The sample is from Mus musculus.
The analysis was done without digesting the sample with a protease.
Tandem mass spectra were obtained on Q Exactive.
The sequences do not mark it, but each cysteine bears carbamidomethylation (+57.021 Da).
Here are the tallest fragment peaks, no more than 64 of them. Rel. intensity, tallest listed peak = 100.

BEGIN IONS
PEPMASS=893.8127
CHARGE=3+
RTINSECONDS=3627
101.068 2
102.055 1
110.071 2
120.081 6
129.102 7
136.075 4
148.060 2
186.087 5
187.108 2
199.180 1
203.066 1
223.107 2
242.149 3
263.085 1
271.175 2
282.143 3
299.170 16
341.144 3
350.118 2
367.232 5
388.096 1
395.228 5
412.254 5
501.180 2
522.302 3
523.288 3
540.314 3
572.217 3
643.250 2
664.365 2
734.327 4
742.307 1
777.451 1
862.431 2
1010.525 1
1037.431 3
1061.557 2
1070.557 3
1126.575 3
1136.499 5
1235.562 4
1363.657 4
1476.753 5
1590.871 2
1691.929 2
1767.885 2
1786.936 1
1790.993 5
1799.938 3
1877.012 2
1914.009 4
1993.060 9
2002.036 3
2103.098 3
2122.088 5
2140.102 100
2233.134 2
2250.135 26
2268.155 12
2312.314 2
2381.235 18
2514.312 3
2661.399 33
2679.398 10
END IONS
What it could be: {"QGLLQPENPLLLKVVSRDETVSDE": "99%"}
Mods: none
Backbone bonds with an ion: 13 of 23
Protein: Cytochrome P450 3A13 (Cyp3a13, Q64464)
Protein positions: 480-503
Species: Mus musculus
Measured neutral mass: 2678.416 Da
Order taken from the database: Q1-G2, P6-E7, N8-L11, S16-V21
Assigned peaks: y1 148.06; y2 263.09; y3 350.12; y9 1037.43; y10 1136.50; y11 1235.56; y12 1363.66; y13 1476.75; y17 1914.01; y19 2140.10; y19^2+ 1070.56; y20 2268.16; y21 2381.24; b2 186.09; b3 299.17; b4 412.25; b5 540.31; y19-H2O 2122.09; y19-H2O^2+ 1061.56; y20-H2O 2250.14; b3-NH3 282.14; b4-NH3 395.23; b5-H2O 522.30; b5-NH3 523.29; b8-H2O 862.43; b21-H2O 2312.31; b23-H2O 2514.31; a3 271.18; precursor 2679.40; VS internal 187.11; SD internal 203.07; LQ internal 242.15; PEN internal 341.14; PENPLL internal 664.37; imm E 102.06